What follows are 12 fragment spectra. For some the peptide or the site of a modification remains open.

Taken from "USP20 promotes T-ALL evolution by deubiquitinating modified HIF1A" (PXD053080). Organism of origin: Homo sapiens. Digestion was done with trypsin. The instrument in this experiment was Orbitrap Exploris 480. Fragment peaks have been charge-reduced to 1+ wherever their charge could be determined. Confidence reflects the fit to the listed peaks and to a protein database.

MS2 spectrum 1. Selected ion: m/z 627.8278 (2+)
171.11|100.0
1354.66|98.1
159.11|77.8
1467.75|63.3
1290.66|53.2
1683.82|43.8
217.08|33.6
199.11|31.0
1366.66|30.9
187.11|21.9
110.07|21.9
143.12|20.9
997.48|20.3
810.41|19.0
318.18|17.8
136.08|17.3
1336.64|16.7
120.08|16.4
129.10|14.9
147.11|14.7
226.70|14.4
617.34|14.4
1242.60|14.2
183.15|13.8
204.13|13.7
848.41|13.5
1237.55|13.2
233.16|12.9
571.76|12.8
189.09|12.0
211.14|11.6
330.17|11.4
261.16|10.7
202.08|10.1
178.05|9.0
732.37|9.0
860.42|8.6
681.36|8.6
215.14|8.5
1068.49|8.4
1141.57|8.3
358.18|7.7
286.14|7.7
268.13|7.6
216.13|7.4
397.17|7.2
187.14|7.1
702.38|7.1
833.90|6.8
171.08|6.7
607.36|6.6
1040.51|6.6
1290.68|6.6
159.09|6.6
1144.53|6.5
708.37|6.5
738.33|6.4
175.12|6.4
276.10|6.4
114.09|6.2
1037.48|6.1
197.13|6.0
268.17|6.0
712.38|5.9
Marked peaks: {"712.38": "y6", "1040.51": "y9 +AEQ", "1141.57": "y10 +T", "215.14": "b2 +LT", "197.13": "b2-18", "268.17": "b3-18", "187.14": "a2", "110.07": "H immonium", "120.08": "F immonium"}
Proposed peptide: LTAEQALQHPF
Reliability: possible, 60%
Could also be: none in contention

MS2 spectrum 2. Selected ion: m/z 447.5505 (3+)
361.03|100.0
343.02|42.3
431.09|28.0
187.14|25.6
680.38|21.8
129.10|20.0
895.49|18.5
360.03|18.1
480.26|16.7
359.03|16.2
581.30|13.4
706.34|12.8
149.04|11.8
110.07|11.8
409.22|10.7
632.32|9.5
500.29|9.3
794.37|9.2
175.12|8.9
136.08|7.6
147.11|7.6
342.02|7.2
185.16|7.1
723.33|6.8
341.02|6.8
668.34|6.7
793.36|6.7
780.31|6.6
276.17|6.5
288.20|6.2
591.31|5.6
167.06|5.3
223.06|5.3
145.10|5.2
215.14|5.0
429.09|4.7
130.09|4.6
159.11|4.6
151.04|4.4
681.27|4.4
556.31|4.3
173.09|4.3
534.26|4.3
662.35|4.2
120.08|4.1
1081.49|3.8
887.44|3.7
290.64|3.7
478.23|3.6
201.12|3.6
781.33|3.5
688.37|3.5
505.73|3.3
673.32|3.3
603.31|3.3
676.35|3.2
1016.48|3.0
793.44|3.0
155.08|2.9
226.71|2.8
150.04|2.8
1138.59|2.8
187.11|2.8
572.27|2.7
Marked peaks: {"175.12": "y1 +R", "409.22": "y3 +SF", "480.26": "y4 +A", "581.30": "y5 +T", "668.34": "y6 +S", "1138.59": "y11", "572.27": "b6", "673.32": "b7 +T", "120.08": "F immonium"}
Proposed peptide: SDKPGSTSTASFR
Reliability: probable, 85%
Could also be: none in contention
Formula: C55H89N17O22
From protein: Vesicle-associated membrane protein-associated protein A (VAPA, Q9P0L0)

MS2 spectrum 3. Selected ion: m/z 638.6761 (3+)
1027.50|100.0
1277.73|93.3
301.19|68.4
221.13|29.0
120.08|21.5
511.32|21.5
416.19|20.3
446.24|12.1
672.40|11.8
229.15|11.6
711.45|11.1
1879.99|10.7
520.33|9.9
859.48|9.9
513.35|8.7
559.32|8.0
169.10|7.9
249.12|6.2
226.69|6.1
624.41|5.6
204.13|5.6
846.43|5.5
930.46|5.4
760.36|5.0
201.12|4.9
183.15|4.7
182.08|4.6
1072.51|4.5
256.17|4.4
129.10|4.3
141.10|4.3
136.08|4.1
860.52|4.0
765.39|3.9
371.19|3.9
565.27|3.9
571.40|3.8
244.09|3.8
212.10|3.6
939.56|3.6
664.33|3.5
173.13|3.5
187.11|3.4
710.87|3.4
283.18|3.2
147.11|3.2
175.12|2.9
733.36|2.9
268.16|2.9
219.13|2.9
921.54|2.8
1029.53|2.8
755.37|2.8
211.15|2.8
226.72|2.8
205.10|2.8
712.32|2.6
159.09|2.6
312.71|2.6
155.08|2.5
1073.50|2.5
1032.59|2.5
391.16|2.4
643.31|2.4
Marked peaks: {"147.11": "y1 +K", "204.13": "y2 +G", "301.19": "y3 +P", "511.32": "y5 +PI", "256.17": "y5(2+)", "624.41": "y6 +L", "312.71": "y6(2+)", "711.45": "y7 +S", "939.56": "y9 +DL", "187.11": "b2 +VS", "129.10": "y1-18", "283.18": "y3-18", "921.54": "y9-18", "169.10": "b2-18", "371.19": "b4-18", "1072.51": "b10-18", "268.16": "internal IPG", "391.16": "internal FQD", "120.08": "F immonium"}
Proposed peptide: VSTTVET[-18.0106]FQDLSLPIPGK
Reliability: unlikely, 20%
Could also be: VST[-18.0106]TVETFQDLSLPIPGK (unlikely, 15%); VSTT[-18.0106]VETFQDLSLPIPGK (unlikely, 15%); VSTTVE[-18.0106]TFQDLSLPIPGK (unlikely, 15%)

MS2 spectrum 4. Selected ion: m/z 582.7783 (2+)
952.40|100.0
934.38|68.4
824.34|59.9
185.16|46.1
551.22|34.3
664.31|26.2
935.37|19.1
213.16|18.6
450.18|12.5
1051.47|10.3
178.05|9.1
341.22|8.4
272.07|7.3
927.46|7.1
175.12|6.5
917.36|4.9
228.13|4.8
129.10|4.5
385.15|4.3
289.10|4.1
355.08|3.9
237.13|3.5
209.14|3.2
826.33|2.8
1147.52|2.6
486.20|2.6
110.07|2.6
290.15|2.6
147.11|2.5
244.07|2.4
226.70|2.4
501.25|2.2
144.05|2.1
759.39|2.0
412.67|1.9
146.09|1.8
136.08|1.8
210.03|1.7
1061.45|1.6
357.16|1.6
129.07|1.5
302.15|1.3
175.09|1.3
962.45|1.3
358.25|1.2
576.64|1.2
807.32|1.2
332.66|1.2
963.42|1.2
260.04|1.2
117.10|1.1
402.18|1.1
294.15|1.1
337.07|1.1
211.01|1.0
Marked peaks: {"175.12": "y1 +R", "290.15": "y2 +D", "450.18": "y3 +C[+57.0215]", "551.22": "y4 +T", "664.31": "y5 +L", "332.66": "y5(2+)", "824.34": "y6 +C[+57.0215]", "412.67": "y6(2+)", "952.40": "y7 +Q", "1051.47": "y8 +V", "213.16": "b2 +LV", "341.22": "b3 +Q", "501.25": "b4 +C[+57.0215]", "807.32": "y6-17", "934.38": "y7-18", "935.37": "y7-17", "185.16": "a2", "228.13": "internal VQ", "289.10": "internal QC[+57.0215]", "402.18": "internal QC[+57.0215]L"}
Proposed peptide: LVQC[+57.0215]LTC[+57.0215]DR
Reliability: confident, 99%
Could also be: none in contention
Formula: C46H81N15O16S2
From protein: Ubiquitin carboxyl-terminal hydrolase 20 (USP20, Q9Y2K6)

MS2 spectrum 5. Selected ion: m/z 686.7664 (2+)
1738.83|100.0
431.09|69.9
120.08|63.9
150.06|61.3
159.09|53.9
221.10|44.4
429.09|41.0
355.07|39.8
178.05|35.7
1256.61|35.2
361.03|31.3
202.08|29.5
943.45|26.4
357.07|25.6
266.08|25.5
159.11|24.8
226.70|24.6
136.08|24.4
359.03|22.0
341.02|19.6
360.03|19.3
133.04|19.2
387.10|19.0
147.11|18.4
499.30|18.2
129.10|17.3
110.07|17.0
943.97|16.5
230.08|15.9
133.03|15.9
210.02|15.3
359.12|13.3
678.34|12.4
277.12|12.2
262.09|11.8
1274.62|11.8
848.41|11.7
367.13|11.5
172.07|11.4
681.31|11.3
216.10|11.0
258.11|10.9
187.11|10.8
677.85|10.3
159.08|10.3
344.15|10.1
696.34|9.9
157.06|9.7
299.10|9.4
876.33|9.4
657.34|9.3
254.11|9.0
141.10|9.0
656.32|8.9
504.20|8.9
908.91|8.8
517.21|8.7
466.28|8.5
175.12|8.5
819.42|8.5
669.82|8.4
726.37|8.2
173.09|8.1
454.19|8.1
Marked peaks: {"150.06": "y1 +M", "221.10": "y2 +A", "230.08": "b2 +DN", "359.12": "b3 +E", "876.33": "b8", "202.08": "a2", "120.08": "F immonium"}
Proposed peptide: DNEATSEEFEAM
Reliability: likely, 65%
Could also be: none in contention

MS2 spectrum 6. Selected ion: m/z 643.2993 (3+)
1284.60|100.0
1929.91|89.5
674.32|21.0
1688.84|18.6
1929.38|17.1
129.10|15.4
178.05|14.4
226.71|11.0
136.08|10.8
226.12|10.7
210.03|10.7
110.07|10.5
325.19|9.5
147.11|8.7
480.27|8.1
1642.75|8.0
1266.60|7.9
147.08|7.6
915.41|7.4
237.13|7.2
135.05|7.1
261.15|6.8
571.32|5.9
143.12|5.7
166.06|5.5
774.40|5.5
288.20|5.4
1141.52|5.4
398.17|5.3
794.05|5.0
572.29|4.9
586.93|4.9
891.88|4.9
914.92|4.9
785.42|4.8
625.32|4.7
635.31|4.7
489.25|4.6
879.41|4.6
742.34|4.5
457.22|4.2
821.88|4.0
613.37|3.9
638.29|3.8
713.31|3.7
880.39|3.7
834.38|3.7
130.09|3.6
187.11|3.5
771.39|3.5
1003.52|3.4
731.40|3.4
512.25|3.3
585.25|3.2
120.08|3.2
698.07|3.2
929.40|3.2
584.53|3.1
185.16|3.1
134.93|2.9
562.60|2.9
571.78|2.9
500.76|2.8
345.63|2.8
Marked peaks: {"147.11": "y1 +K", "261.15": "y2 +N", "731.40": "y6", "1642.75": "y13", "821.88": "y13(2+)", "879.41": "y14(2+) +N[+0.9840]", "914.92": "y15(2+) +A", "929.40": "b8", "713.31": "b12(2+)", "834.38": "b14(2+) +LE", "129.10": "y1-18", "130.09": "y1-17", "143.12": "a2", "110.07": "H immonium"}
Proposed peptide: VAN[+0.9840]DRDQEMHIDLENK
Reliability: probable, 90%
Could also be: none in contention
Formula: C78H126N24O31S
From protein: Pre-mRNA-splicing factor CWC22 homolog (CWC22, Q9HCG8)

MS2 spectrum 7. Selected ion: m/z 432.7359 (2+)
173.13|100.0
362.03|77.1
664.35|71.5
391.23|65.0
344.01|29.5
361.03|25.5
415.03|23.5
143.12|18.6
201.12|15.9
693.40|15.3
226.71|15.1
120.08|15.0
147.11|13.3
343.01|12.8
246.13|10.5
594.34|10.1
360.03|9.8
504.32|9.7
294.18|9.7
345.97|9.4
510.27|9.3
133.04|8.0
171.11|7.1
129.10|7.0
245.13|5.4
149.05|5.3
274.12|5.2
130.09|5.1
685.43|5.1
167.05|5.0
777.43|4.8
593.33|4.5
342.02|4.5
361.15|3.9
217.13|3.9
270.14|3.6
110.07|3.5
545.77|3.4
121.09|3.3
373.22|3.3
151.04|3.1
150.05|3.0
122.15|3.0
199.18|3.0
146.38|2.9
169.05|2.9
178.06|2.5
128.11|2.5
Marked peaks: {"147.11": "y1 +K", "294.18": "y2 +F", "391.23": "y3 +P", "504.32": "y4 +I", "664.35": "y5 +C[+57.0215]", "777.43": "y6 +L", "201.12": "b2 +SL", "361.15": "b3 +C[+57.0215]", "129.10": "y1-18", "130.09": "y1-17", "373.22": "y3-18", "173.13": "a2", "217.13": "internal PF-28", "245.13": "internal PF", "246.13": "internal LC[+57.0215]-28", "274.12": "internal LC[+57.0215]", "120.08": "F immonium", "133.04": "C(cam) immonium", "121.09": "F immonium M+1"}
Proposed peptide: SLC[+57.0215]IPFK
Reliability: confident, 99%
Could also be: none in contention
Formula: C40H65N9O10S
From protein: Bifunctional glutamate/proline--tRNA ligase (EPRS1, P07814)

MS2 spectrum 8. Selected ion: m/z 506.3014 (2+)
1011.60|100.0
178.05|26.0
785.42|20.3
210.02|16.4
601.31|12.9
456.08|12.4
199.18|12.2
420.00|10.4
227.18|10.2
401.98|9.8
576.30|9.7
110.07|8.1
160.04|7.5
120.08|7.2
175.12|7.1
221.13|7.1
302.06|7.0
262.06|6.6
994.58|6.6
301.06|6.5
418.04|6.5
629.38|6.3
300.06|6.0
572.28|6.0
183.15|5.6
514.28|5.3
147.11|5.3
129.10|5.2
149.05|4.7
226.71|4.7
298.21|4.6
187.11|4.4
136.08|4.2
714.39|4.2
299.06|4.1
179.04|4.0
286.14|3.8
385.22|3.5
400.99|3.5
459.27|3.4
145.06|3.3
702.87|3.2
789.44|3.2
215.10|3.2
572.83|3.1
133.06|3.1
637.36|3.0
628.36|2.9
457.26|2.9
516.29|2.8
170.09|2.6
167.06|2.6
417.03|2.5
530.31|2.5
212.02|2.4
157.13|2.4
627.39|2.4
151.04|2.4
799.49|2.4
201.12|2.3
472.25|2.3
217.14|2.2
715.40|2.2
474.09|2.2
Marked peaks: {"457.26": "y5", "514.28": "y6 +G", "601.31": "y7 +S", "714.39": "y8 +L", "785.42": "y9 +A", "227.18": "b2 +LL", "298.21": "b3 +A", "199.18": "a2", "1011.60": "precursor"}
Proposed peptide: LLALSGPGGGR[+14.0157]
Reliability: unlikely, 30%
Could also be: none in contention

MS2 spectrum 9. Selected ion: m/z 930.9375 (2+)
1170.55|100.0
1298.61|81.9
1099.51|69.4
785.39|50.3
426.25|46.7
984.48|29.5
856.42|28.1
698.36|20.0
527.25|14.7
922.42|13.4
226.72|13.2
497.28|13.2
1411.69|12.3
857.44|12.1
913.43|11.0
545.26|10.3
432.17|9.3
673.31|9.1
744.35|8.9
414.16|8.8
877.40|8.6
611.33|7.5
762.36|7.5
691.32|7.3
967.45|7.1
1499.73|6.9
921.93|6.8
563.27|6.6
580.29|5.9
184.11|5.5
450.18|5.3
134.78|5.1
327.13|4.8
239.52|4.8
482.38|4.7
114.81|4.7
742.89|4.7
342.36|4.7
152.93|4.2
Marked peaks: {"426.25": "y4", "497.28": "y5 +A", "611.33": "y6 +N", "698.36": "y7 +S", "785.39": "y8 +S", "856.42": "y9 +A", "984.48": "y10 +Q", "1099.51": "y11 +D", "1170.55": "y12 +A", "1298.61": "y13 +Q", "1411.69": "y14 +L", "450.18": "b5", "563.27": "b6 +L", "691.32": "b7 +Q", "762.36": "b8 +A", "877.40": "b9 +D", "967.45": "y10-17", "432.17": "b5-18", "545.26": "b6-18", "673.31": "b7-18", "744.35": "b8-18", "921.93": "precursor-18(2+)", "922.42": "precursor-17(2+)"}
Proposed peptide: TSSSSLQADQASSNAPGPR
Reliability: confident, 99%
Could also be: none in contention
Formula: C73H121N25O32
From protein: Palmitoyltransferase ZDHHC8 (ZDHHC8, Q9ULC8)

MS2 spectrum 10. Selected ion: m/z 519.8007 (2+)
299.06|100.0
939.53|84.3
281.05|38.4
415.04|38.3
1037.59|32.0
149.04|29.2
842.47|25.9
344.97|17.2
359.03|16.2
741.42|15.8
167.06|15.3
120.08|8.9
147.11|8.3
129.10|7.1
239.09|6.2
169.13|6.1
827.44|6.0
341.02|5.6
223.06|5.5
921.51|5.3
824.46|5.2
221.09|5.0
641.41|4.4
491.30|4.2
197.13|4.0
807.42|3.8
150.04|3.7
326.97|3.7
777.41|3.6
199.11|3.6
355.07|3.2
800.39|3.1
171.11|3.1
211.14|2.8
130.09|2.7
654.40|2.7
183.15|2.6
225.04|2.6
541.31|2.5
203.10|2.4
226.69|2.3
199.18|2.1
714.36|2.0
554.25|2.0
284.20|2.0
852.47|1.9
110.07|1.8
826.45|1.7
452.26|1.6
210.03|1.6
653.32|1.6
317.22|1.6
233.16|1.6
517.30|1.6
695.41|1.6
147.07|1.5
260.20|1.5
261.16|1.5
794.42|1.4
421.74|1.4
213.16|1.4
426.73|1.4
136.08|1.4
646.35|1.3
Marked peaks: {"147.11": "y1 +K", "260.20": "y2 +I", "317.22": "y3 +G", "541.31": "y5 +SH", "654.40": "y6 +L", "741.42": "y7 +S", "842.47": "y8 +T", "421.74": "y8(2+)", "939.53": "y9 +P", "197.13": "b2 +VP", "129.10": "y1-18", "130.09": "y1-17", "824.46": "y8-18", "921.51": "y9-18", "169.13": "a2", "110.07": "H immonium"}
Proposed peptide: VPTSLSHGIK
Reliability: confident, 99%
Could also be: none in contention
Formula: C46H79N13O14
From protein: Ubiquitin carboxyl-terminal hydrolase 20 (USP20, Q9Y2K6)

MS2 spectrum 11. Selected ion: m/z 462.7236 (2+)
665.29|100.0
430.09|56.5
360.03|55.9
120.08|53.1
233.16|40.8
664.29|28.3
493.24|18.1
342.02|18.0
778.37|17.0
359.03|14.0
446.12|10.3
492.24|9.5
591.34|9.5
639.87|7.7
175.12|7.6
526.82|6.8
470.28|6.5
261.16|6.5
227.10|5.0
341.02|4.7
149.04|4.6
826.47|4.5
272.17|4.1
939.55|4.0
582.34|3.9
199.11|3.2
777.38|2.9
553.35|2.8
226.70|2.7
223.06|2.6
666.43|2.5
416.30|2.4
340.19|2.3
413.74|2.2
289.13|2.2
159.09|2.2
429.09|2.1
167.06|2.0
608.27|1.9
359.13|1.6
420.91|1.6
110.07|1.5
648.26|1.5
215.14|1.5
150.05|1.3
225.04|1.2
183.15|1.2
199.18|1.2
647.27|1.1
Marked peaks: {"175.12": "y1 +R", "492.24": "y3 +WM", "664.29": "y5 +GD", "777.38": "y6 +I", "261.16": "b2 +FI", "289.13": "y2-17", "233.16": "a2", "359.13": "internal GDW", "120.08": "F immonium", "159.09": "W immonium"}
Proposed peptide: FIGDWMR
Reliability: possible, 40%
Could also be: none in contention

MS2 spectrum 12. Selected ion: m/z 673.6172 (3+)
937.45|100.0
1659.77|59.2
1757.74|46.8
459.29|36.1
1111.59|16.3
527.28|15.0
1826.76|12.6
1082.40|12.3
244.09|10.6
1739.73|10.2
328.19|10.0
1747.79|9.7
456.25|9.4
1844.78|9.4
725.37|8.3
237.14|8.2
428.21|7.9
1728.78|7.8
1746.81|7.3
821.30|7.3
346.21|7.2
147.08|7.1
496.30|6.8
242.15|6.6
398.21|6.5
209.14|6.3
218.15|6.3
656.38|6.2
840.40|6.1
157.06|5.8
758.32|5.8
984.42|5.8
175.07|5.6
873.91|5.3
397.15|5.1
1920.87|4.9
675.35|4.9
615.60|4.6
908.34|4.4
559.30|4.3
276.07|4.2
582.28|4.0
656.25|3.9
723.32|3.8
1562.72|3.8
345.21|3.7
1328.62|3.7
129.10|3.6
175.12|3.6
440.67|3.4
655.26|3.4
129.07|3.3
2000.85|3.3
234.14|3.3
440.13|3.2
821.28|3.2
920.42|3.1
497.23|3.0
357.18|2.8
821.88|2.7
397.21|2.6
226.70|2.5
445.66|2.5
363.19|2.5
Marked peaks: {"175.12": "y1 +R", "496.30": "y4 +AHL", "725.37": "y6 +ND", "363.19": "y6(2+)", "840.40": "y7 +D", "937.45": "y8 +P", "582.28": "y10(2+) +PE", "1844.78": "y15", "615.60": "y15(3+)", "175.07": "b2 +SS", "1082.40": "b9", "920.42": "y8-17", "1562.72": "y13-18", "1659.77": "y14-18", "1746.81": "y15-98", "1826.76": "y15-18", "873.91": "y15-98(2+)", "157.06": "b2-18", "244.09": "b3-98", "758.32": "b7-98", "984.42": "b9-98", "147.08": "a2"}
Proposed peptide: SSS[+79.9663]PC[+57.0215]RTPEPDNDAHLR
Reliability: possible, 60%
Could also be: SSSPC[+57.0215]RT[+79.9663]PEPDNDAHLR (unlikely, 35%)
From protein: Ubiquitin carboxyl-terminal hydrolase 20 (USP20, Q9Y2K6)